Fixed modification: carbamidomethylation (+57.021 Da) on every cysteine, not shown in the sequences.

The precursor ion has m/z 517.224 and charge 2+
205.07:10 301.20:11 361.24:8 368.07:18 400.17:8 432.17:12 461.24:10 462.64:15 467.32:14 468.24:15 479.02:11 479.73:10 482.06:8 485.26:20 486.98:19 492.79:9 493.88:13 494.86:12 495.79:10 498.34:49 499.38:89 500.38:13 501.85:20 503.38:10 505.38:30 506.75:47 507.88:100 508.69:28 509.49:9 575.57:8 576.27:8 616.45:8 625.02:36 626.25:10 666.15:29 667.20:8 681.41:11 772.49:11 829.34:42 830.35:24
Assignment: GM[Oxidation]YFSAADR (0.98)
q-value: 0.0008
Protein: Malic enzyme (KP509_22G025900, A0A8T2S3G5)
Observed mass: 1032.433 Da
Residues whose order the peaks leave open: G1-M2, F4-S5, A7-R9
Ion assignments:
205.07 10 b2
301.20 11 ?
361.24 8 y3
368.07 18 b3
400.17 8 ?
432.17 12 y4
461.24 10 ?
462.64 15 ?
467.32 14 ?
468.24 15 ?
479.02 11 ?
479.73 10 ?
482.06 8 ?
485.26 20 ?
486.98 19 ?
492.79 9 ?
493.88 13 ?
494.86 12 ?
495.79 10 ?
498.34 49 ?
499.38 89 ?
500.38 13 ?
501.85 20 ?
503.38 10 ?
505.38 30 ?
506.75 47 ?
507.88 100 p-H2O^2
508.69 28 ?
509.49 9 ?
575.57 8 ?
576.27 8 ?
616.45 8 ?
625.02 36 ?
626.25 10 ?
666.15 29 y6
667.20 8 y6 isotope
681.41 11 ?
772.49 11 ?
829.34 42 y7
830.35 24 y7 isotope

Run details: Sample: Ceratopteris richardii. The sample: run type: fraction series; material: frond extract; extract: native extract, size exclusion chromatography. The proteins had been digested by trypsin. These spectra were measured on Orbitrap Fusion. Expect fragment mass errors of up to 0.5 m/z.